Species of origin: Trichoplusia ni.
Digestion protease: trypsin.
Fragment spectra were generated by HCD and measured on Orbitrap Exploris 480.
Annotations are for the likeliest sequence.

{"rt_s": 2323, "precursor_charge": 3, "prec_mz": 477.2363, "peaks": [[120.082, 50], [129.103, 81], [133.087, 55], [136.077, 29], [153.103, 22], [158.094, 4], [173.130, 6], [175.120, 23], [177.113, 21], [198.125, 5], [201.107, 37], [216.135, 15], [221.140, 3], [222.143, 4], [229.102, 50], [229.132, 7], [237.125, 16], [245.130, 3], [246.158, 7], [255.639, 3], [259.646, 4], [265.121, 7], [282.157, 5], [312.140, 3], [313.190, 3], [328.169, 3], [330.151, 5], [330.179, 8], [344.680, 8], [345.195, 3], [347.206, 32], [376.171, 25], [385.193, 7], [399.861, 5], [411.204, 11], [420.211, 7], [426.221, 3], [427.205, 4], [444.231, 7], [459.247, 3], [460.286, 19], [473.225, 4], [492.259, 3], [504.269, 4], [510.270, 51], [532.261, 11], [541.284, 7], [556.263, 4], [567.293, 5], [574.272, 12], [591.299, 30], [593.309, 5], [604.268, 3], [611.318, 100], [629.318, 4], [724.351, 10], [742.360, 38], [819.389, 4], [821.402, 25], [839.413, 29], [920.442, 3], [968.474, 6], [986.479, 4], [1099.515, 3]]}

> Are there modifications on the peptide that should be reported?
No.

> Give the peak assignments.
120.082 Imm-F; 136.077 Imm-Y; 158.094 y1-17; 175.120 y1; 198.125 b2-18; 201.107 internal PM-28; 216.135 b2; 229.102 internal PM; 229.132 y2-17; 237.125 internal TY-28; 245.130 internal FP; 246.158 y2; 255.639 y4^2; 265.121 internal TY; 312.140 internal PMT-18; 313.190 b3; 330.151 internal PMT; 330.179 y3-17; 344.680 b6^2; 347.206 y3; 376.171 internal PMF; 411.204 y7-18^2; 420.211 y7^2; 426.221 b4-18; 427.205 b4-17; 444.231 b4; 473.225 internal PMFP; 492.259 y4-18; 504.269 internal KPMF; 510.270 y4; 574.272 b5-17; 591.299 b5; 593.309 y5-18; 604.268 internal PMFPM; 611.318 y5; 724.351 y6-18; 742.360 y6; 819.389 b7; 821.402 y7-18; 839.413 y7; 920.442 b8; 968.474 y8-18; 986.479 y8; 1099.515 y9-18

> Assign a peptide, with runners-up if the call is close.
SKPMFPMTYTAR
How sure: highly likely, 95%